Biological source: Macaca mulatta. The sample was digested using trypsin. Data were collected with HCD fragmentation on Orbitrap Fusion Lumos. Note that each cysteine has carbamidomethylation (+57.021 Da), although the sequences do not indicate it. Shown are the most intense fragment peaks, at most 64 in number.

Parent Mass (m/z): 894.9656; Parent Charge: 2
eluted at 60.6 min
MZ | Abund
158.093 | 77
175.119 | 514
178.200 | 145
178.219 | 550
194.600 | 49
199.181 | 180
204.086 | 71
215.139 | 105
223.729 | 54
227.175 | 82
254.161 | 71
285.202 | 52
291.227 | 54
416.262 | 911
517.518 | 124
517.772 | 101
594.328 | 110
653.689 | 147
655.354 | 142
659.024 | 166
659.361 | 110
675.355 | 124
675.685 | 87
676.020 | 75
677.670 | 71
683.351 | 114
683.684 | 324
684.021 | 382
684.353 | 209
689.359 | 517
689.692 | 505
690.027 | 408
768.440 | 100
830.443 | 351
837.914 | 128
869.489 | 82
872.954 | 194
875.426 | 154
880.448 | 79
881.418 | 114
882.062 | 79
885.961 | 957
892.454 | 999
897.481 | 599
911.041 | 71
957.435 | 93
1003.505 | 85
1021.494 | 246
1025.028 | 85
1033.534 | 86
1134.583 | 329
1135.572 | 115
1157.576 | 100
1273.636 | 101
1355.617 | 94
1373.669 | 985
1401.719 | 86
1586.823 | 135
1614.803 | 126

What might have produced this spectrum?
ELQQRLEPYTDQLR 0.99

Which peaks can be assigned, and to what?
y1-17 at 158.093, y1 at 175.119, a2 at 215.139, y3 at 416.262, b5 at 655.354, b6 at 768.440, y13(2+) at 830.443, a7 at 869.489, y7-17 at 875.426, b7-17 at 880.448, parent-18(2+) at 885.961, y7 at 892.454, b7 at 897.481, y8 at 1021.494, y9 at 1134.583, y10-17 at 1273.636, b11 at 1373.669, y11-17 at 1401.719, a13 at 1586.823, b13 at 1614.803

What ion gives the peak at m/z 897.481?
mz=897.481; ion=b7; description=the first 7 residues (ELQQRLE), charge 1+

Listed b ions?
b5, b6, b7, b11 and b13.

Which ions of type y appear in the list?
y1, y3, y7, y8, y9 and y13.